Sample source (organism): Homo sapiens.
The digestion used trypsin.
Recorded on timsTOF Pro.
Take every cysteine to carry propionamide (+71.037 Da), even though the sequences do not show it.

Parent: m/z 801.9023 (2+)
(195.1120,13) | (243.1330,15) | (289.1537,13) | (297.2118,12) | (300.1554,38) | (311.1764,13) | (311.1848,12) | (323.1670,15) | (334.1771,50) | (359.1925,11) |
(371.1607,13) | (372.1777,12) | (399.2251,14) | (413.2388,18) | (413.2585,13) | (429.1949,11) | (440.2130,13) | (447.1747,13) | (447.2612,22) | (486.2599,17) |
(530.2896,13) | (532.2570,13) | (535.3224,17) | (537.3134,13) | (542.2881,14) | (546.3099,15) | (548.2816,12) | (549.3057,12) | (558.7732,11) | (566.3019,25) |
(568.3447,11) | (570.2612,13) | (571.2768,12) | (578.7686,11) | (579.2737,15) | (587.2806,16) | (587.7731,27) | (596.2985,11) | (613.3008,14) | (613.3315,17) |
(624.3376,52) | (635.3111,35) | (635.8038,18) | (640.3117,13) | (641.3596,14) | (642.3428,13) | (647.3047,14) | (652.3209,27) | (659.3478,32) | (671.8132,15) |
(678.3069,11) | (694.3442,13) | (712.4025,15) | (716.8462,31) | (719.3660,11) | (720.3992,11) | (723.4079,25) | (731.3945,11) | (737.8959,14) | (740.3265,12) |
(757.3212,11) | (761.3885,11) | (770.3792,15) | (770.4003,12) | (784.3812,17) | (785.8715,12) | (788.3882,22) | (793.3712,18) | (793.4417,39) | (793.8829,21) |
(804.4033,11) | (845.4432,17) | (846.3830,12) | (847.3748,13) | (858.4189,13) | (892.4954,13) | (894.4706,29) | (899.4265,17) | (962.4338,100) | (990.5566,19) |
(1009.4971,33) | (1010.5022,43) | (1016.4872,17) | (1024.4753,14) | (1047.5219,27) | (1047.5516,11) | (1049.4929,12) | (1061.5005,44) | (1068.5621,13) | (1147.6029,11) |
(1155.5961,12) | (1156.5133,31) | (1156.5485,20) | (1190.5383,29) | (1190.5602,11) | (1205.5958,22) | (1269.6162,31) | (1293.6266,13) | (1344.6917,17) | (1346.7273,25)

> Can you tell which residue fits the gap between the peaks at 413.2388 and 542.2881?
The spacing comes out at 129.0493. That corresponds to glutamate (E), residue mass 129.0426.

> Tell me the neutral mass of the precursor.
The expression (m/z − 1.00728) × 2 evaluates to 1601.790 Da.

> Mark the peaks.
b3: 300.16
internal-ELE: 372.18
b4: 413.24
b5: 542.29
b6: 641.36
y10++: 652.32
y5: 659.35
y11++: 716.85
y6-H2O: 770.38
y6: 788.39
prec-NH3++: 793.37
y7: 962.43
y8: 1061.50
y9: 1190.54

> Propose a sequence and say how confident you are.
- GLELEVCENELQR 0.99
Probably co-isolated: KQQEVVQIDQFLK/2 at m/z 801.95, with y4 535.32, b5 613.33, b6 712.40, y8 990.56, b9 1068.56, y11 1346.73